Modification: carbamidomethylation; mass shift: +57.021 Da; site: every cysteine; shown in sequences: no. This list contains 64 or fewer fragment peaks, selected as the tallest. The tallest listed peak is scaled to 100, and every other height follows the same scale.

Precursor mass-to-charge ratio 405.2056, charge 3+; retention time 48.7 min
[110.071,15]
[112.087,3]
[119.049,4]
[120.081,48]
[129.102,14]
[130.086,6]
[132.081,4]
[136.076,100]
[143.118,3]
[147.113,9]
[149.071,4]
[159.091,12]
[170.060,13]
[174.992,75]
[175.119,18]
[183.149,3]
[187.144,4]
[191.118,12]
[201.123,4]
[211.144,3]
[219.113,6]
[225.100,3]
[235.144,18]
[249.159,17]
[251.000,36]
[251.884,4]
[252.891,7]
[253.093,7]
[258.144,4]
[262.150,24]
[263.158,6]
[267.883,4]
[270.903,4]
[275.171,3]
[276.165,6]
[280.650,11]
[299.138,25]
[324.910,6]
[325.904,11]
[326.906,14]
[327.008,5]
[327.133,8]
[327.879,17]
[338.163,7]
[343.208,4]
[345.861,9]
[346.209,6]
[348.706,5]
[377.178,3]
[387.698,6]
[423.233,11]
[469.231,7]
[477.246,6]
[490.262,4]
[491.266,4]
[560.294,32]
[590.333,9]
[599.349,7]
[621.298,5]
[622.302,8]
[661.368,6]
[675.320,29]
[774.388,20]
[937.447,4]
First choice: IYYVDHFTR (confident, 99%)
Theoretical neutral mass: 1212.5928 Da
Matched intensity: 48%
Backbone bonds with an ion: 7 of 8
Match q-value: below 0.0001
Protein: E3 ubiquitin-protein ligase Itchy homolog (ITCH, Q96J02)
Protein positions: 374-382
Organism: Homo sapiens
Measured neutral mass: 1212.595 Da
Order taken from the database: I1-Y2
Fragment assignments: 110.071 = imm. H | 112.087 = imm. R-NH3 | 120.081 = imm. F | 136.076 = imm. Y | 175.119 = y1 | 225.100 = internal DH-CO | 249.159 = a2 | 253.093 = internal DH | 276.165 = y2 | 280.650 = y4++ | 299.138 = internal YY-CO | 327.133 = internal YY | 338.163 = y5++ | 387.698 = y6++ | 423.233 = y3 | 469.231 = y7++ | 560.294 = y4 | 675.320 = y5 | 774.388 = y6 | 937.447 = y7

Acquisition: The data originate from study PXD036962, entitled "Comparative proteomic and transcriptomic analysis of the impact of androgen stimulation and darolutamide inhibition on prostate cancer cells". The sample material stems from Homo sapiens. Sample details: strain: VCaP; material: prostate cancer cell line. The enzyme used for digestion was trypsin. The measurements used Q Exactive Plus as the mass spectrometer and HCD for fragmentation.